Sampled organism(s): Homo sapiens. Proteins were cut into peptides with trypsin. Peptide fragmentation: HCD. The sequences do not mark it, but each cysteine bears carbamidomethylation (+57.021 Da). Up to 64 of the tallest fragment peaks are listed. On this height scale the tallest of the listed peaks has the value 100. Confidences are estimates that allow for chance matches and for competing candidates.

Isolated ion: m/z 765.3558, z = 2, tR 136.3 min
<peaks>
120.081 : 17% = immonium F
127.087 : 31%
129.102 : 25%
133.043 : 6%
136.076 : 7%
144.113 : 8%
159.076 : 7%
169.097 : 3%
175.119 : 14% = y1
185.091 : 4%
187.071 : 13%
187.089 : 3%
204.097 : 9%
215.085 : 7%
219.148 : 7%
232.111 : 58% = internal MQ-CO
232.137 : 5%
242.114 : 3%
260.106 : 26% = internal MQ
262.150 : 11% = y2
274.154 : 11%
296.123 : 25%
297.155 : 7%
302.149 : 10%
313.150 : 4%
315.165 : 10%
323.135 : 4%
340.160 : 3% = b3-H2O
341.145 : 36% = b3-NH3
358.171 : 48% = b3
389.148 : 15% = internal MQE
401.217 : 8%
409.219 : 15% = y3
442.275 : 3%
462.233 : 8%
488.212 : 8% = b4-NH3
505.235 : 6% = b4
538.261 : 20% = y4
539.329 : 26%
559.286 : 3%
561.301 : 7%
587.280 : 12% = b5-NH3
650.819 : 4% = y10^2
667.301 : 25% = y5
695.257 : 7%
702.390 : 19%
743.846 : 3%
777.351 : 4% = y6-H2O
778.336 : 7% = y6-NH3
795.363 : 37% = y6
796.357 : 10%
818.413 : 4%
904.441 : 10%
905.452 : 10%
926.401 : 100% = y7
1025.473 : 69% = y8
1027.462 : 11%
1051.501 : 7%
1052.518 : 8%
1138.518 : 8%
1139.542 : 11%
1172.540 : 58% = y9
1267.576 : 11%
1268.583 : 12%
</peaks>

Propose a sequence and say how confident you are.
  [+43.0058]-GEKFVMQEEFSR 99%

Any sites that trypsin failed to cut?
Yes, 1: after K3.

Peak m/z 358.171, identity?
m/z 358.171 is labelled b3, which refers to the first 3 residues (GEK), charge 1+.